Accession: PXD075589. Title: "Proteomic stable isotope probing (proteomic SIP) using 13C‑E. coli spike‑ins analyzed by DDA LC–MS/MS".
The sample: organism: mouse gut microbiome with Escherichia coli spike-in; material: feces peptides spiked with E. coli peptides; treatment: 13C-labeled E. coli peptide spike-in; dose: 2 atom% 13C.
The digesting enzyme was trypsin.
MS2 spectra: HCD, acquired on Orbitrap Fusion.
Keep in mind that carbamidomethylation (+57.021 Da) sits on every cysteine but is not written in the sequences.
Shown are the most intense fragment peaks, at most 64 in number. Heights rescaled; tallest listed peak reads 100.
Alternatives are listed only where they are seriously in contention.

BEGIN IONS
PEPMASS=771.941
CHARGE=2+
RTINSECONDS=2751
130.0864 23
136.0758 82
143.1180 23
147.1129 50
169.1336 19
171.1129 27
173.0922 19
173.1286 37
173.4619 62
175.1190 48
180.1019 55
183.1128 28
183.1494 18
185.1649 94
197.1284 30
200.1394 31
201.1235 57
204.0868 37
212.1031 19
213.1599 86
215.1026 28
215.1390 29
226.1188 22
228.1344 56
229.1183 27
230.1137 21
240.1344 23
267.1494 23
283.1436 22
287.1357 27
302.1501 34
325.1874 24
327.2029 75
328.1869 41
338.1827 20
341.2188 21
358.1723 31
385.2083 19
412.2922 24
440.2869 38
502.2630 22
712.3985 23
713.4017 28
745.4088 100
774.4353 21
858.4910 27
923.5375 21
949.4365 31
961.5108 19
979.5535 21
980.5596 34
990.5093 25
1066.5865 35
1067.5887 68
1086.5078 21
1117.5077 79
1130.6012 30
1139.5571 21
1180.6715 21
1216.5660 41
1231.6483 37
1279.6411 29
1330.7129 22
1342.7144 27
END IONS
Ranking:
1. VIVTSNALPIVDSSK (0.90)
Modified residues: none
Chemical formula: C68H119N17O23
Explained intensity: 24%
Backbone bonds with an ion: 6 of 14
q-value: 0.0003
Neutral mass: 1541.867 Da
Order taken from the database: V1-I2, S5-A7, P9-S14
Peak assignments:
- 147.1129: y1
- 745.4088: y7
- 858.4910: y8
- 1130.6012: y11
- 1231.6483: y12
- 1330.7129: y13
- 213.1599: b2
- 130.0864: y1-17
- 713.4017: y14-18^2
- 185.1649: a2
- 328.1869: IVD internal